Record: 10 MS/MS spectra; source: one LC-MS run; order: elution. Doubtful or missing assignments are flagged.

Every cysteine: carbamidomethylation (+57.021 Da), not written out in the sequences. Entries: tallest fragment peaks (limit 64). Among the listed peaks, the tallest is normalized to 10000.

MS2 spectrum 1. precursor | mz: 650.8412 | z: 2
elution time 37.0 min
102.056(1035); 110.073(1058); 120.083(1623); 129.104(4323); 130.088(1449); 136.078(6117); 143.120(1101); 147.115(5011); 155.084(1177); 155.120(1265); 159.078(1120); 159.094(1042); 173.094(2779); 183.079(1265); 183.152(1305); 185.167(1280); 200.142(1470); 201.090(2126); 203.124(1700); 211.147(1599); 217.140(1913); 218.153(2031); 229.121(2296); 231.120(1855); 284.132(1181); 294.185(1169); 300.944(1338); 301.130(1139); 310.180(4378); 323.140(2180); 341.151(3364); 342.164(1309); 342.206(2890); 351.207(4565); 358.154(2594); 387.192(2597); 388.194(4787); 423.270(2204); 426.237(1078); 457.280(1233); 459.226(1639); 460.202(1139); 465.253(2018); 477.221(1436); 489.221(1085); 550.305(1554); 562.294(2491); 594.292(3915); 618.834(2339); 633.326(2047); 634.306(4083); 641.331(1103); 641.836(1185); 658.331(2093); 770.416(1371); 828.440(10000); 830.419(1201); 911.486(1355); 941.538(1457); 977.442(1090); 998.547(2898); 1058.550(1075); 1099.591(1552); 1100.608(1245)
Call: IPIFHM[+15.9949]EAGNR
Certainty: moderate, 75%
Competing matches: none close
Annotation: {"102.056": "immonium E", "110.073": "immonium H", "120.083": "immonium F", "183.152": "a2", "211.147": "b2", "489.221": "y8^2", "594.292": "y10^2", "977.442": "y8"}

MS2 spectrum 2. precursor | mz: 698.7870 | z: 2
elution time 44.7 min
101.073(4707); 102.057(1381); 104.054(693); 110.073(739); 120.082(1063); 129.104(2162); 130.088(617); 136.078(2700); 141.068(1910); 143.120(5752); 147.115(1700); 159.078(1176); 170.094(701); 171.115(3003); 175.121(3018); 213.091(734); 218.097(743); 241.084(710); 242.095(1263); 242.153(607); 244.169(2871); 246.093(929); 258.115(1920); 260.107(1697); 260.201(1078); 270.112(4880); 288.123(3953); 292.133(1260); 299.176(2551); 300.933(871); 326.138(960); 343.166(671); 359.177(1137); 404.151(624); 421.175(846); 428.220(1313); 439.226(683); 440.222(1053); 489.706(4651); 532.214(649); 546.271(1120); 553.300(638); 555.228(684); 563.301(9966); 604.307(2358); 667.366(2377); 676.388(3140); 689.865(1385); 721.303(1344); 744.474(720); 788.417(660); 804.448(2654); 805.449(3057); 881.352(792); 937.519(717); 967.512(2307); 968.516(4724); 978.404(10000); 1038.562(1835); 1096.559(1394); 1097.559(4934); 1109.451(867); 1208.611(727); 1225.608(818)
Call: GTEMPCGWMGDR
Certainty: very high, 99%
Competing matches: none close
Modifications: only the fixed ones
Annotation: {"102.057": "immonium E", "104.054": "immonium M", "141.068": "b2-18", "159.078": "b2", "175.121": "y1", "270.112": "b3-18", "288.123": "b3", "489.706": "y8^2", "555.228": "y9^2", "881.352": "y7", "978.404": "y8", "1109.451": "y9"}

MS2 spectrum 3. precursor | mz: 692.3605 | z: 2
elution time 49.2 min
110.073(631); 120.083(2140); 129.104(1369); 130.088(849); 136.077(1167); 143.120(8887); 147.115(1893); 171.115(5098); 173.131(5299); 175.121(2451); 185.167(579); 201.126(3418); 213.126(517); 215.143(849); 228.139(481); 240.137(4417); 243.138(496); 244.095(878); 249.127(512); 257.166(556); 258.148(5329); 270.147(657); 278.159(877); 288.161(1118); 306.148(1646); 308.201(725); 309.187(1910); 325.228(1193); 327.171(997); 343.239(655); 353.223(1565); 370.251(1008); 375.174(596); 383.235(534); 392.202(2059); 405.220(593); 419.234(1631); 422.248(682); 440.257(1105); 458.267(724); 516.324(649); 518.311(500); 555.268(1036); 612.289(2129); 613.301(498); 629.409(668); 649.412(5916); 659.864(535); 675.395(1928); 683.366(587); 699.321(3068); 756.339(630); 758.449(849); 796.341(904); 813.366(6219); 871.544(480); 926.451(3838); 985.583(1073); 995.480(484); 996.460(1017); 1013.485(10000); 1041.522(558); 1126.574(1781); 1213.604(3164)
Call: GISLSLNSGYNMK
Certainty: very high, 99%
Competing matches: none close
Modifications: none
Annotation: {"129.104": "y1-18", "130.088": "y1-17", "136.077": "immonium Y", "143.120": "a2", "147.115": "y1", "171.115": "b2", "173.131": "internal IS-28", "201.126": "internal IS", "228.139": "internal LN", "240.137": "b3-18", "258.148": "b3", "270.147": "internal SLS-18", "278.159": "y2", "288.161": "internal SLS", "353.223": "b4-18", "375.174": "y3-17", "392.202": "y3", "440.257": "b5-18", "458.267": "b5", "555.268": "y4", "612.289": "y5", "699.321": "y6", "796.341": "y7-17", "813.366": "y7", "926.451": "y8", "995.480": "y9-18", "996.460": "y9-17", "1013.485": "y9", "1126.574": "y10", "1213.604": "y11"}
Likely also present: ENGVNLELGAQIK (2+), giving b2 244.095, y5 516.324, y6 629.409, y7 758.449, y9 985.583

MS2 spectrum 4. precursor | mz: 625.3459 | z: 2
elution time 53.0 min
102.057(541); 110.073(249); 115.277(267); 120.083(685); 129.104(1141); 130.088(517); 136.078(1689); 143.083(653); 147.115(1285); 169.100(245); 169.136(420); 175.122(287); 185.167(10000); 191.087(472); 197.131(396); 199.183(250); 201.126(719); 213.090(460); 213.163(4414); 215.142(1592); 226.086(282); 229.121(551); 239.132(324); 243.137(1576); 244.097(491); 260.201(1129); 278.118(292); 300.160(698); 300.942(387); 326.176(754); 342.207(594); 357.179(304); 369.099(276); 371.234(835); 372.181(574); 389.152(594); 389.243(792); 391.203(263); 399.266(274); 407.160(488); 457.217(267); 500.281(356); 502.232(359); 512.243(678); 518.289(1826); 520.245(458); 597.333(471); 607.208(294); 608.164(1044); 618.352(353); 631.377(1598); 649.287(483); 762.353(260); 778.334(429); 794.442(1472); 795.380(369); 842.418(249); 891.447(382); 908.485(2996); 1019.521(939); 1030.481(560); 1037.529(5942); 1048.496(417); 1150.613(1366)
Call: VLENYLEELK
Certainty: very high, 99%
Competing matches: none close
Modifications: none
Annotation: {"102.057": "immonium E", "129.104": "y1-18", "130.088": "y1-17", "136.078": "immonium Y", "147.115": "y1", "185.167": "a2", "213.163": "b2", "215.142": "internal LE-28", "226.086": "internal EN-18", "243.137": "internal LE", "244.097": "internal EN", "260.201": "y2", "278.118": "internal NY", "342.207": "b3", "357.179": "internal LEN", "371.234": "y3-18", "372.181": "internal LEE", "389.152": "internal ENY-18", "389.243": "y3", "391.203": "internal NYL", "407.160": "internal ENY", "500.281": "y4-18", "518.289": "y4", "520.245": "internal LENY", "631.377": "y5", "794.442": "y6", "908.485": "y7", "1019.521": "y8-18", "1037.529": "y8", "1150.613": "y9"}

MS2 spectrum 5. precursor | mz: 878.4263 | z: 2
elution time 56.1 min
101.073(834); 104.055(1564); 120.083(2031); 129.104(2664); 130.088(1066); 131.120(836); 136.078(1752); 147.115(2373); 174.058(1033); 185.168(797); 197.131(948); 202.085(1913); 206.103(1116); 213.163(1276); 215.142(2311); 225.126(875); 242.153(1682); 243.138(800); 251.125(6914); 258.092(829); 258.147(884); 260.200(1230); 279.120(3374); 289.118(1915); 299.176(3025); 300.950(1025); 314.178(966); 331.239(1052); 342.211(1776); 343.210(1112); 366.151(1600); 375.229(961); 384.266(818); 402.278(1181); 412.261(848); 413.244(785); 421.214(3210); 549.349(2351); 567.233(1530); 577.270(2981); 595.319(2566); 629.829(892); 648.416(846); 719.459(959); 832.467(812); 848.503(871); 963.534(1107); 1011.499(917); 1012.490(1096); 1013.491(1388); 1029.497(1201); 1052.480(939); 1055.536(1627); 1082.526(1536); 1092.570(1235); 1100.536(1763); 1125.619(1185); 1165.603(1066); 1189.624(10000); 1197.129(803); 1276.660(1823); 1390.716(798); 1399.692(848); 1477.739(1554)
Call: MFSNSPEDEAVFAALK
Certainty: very high, 99%
Competing matches: none close
Modifications: none
Annotation: {"104.055": "immonium M", "120.083": "immonium F", "129.104": "y1-18", "130.088": "y1-17", "147.115": "y1", "202.085": "internal SN", "251.125": "a2", "260.200": "y2", "279.120": "b2", "289.118": "internal SNS", "331.239": "y3", "366.151": "b3", "384.266": "y4-18", "402.278": "y4", "549.349": "y5", "567.233": "b5", "595.319": "y11^2", "629.829": "y12-18^2", "648.416": "y6", "719.459": "y7", "848.503": "y8", "963.534": "y9", "1092.570": "y10", "1189.624": "y11", "1276.660": "y12", "1390.716": "y13", "1477.739": "y14"}

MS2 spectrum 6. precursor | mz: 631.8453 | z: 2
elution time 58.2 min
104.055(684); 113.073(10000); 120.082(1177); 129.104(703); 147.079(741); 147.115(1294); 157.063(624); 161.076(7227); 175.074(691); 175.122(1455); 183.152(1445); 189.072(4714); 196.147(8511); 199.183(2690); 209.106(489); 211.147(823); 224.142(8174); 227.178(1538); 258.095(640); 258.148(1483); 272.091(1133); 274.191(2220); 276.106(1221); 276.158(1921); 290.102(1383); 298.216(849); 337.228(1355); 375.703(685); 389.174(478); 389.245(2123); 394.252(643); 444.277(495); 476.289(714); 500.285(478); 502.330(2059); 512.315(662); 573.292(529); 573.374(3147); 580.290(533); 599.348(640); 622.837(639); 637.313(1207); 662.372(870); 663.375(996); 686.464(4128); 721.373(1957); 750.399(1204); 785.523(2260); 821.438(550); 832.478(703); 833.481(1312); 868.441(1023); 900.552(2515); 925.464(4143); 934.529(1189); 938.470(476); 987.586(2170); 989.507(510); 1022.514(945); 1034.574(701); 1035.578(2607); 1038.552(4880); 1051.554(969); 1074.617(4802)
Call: GMSSDVLALIEK
Certainty: very high, 99%
Competing matches: none close
Modifications: none
Annotation: {"104.055": "immonium M", "129.104": "y1-18", "147.115": "y1", "161.076": "a2", "189.072": "b2", "258.095": "b3-18", "258.148": "y2-18", "272.091": "internal SSD-18", "276.106": "b3", "276.158": "y2", "290.102": "internal SSD", "298.216": "internal LAL", "389.174": "internal SSDV", "389.245": "y3", "502.330": "y4", "573.374": "y5", "622.837": "parent-18^2", "785.523": "y7", "900.552": "y8", "987.586": "y9", "1074.617": "y10"}

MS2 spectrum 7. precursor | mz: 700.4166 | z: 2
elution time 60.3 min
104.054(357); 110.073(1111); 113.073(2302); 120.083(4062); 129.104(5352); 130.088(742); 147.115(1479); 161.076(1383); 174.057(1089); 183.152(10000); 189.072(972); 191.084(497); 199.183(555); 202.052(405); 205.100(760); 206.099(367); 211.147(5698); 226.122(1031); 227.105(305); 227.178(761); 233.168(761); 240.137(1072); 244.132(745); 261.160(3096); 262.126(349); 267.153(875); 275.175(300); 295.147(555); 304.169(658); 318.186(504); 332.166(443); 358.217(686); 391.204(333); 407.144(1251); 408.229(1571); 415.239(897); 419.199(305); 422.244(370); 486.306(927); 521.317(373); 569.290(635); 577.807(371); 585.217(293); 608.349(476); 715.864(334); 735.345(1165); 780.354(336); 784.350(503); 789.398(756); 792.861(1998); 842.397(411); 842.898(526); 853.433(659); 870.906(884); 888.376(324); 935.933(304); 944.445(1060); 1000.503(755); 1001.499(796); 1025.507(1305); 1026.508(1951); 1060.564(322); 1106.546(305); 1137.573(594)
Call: ILIAWM[+15.9949]GLPEIK
Certainty: high, 90%
Competing matches: none close
Modifications: oxidation on M6
Annotation: {"104.054": "immonium M", "130.088": "y1-17", "147.115": "y1", "199.183": "a2", "227.178": "b2", "1060.564": "y9"}

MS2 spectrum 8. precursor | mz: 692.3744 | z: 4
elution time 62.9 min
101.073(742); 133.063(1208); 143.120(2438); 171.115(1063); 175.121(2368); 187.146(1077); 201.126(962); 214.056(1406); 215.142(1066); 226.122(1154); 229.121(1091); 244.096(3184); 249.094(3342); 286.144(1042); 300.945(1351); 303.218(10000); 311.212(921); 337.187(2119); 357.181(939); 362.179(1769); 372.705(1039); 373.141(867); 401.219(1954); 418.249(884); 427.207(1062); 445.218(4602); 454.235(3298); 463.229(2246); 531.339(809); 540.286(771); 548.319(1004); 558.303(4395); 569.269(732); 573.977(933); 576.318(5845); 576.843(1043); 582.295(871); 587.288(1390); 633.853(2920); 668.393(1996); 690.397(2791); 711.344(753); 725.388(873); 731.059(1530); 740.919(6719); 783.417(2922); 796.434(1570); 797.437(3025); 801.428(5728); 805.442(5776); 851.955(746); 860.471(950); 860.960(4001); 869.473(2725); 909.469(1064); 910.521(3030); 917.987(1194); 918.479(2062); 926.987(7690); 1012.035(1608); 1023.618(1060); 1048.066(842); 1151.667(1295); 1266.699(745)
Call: TM[+15.9949]ITLPAGIDQETLDQIIEHLDKR
Certainty: very high, 99%
Competing matches: none close
Modifications: oxidation on M2
Annotation: {"101.073": "immonium Q", "143.120": "internal GI-28", "171.115": "internal GI", "175.121": "y1", "187.146": "internal IT-28", "201.126": "internal ID-28", "215.142": "internal IT", "226.122": "internal PAG", "229.121": "internal ID", "244.096": "internal DQ", "249.094": "b2", "286.144": "internal GID", "303.218": "y2", "357.181": "internal IDQ", "362.179": "b3", "373.141": "internal DQE", "401.219": "y3-17", "418.249": "y3", "445.218": "b4-18", "454.235": "internal PAGID", "463.229": "b4", "548.319": "a5", "558.303": "b5-18", "576.318": "b5", "582.295": "internal PAGIDQ", "633.853": "y10^2", "668.393": "y5", "690.397": "y11^2", "731.059": "y19^3", "740.919": "y12^2", "783.417": "b8-18", "796.434": "y13-18^2", "797.437": "y6", "801.428": "b8", "805.442": "y13^2", "860.471": "y14-18^2", "860.960": "y14-17^2", "869.473": "y14^2", "910.521": "y7", "917.987": "y15-18^2", "918.479": "y15-17^2", "926.987": "y15^2", "1012.035": "y17^2", "1023.618": "y8", "1151.667": "y9", "1266.699": "y10"}

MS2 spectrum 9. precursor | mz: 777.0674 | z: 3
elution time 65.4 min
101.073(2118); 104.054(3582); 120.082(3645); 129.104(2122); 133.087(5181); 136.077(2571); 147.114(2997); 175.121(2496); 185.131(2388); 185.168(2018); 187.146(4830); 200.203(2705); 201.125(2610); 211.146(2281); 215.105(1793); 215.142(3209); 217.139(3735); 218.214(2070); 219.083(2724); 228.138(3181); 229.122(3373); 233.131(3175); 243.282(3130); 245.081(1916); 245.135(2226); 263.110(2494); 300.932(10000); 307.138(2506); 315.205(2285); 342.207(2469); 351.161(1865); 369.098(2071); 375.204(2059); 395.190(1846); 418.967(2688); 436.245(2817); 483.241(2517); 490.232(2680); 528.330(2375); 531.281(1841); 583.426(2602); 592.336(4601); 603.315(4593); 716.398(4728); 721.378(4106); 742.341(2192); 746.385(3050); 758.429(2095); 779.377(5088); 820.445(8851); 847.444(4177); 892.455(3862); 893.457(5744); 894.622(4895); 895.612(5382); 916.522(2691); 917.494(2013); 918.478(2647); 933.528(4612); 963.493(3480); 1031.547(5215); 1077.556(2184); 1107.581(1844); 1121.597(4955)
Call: GHNLEEVLANMGMIVEGVSTTK
Certainty: high, 90%
Competing matches: none close
Modifications: none
Annotation: {"104.054": "immonium M", "129.104": "y1-18", "147.114": "y1", "342.207": "internal EVL", "436.245": "y4", "592.336": "y6", "721.378": "y7", "779.377": "b7", "820.445": "y8", "892.455": "b8", "916.522": "y9-17", "933.528": "y9", "963.493": "b9", "1077.556": "b10", "1121.597": "y11"}

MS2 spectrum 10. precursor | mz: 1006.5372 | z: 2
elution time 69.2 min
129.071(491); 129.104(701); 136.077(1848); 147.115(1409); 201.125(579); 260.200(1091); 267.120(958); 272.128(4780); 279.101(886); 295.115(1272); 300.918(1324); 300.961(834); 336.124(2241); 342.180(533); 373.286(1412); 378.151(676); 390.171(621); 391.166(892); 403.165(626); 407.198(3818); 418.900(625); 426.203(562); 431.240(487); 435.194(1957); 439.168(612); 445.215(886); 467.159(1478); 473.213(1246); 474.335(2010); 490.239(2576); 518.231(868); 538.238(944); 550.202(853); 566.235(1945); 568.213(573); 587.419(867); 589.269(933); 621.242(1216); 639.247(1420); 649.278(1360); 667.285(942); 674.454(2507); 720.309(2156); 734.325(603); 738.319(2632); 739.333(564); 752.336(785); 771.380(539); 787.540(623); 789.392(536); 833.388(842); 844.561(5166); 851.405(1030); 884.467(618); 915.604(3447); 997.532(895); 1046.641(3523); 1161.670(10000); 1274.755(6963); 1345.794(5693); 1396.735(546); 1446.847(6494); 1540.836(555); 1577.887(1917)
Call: VGDYMTAIDMAGLSLTLIK
Certainty: very high, 99%
Competing matches: none close
Modifications: none
Annotation: {"129.104": "a2", "136.077": "immonium Y", "147.115": "y1", "201.125": "internal LS", "260.200": "y2", "267.120": "internal YM-28", "272.128": "b3", "279.101": "internal DY", "295.115": "internal YM", "336.124": "internal GDY", "373.286": "y3", "407.198": "a4", "435.194": "b4", "474.335": "y4", "538.238": "a5", "566.235": "b5", "587.419": "y5", "649.278": "b6-18", "667.285": "b6", "674.454": "y6", "720.309": "b7-18", "738.319": "b7", "787.540": "y7", "844.561": "y8", "851.405": "b8", "915.604": "y9", "997.532": "parent-18^2", "1046.641": "y10", "1161.670": "y11", "1274.755": "y12", "1345.794": "y13", "1446.847": "y14", "1577.887": "y15"}

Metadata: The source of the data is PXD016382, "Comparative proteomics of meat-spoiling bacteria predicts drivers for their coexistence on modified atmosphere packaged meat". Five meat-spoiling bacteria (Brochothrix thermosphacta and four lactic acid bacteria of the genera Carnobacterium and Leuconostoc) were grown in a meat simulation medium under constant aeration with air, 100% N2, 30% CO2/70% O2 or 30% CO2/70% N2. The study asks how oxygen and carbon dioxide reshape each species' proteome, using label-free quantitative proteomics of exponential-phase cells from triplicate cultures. Experimental condition: material: bacterial cells; medium: meat simulation medium; time: exponential growth phase. Enzyme: trypsin. The mass spectrometer used was Q Exactive HF-X, with HCD as the fragmentation method.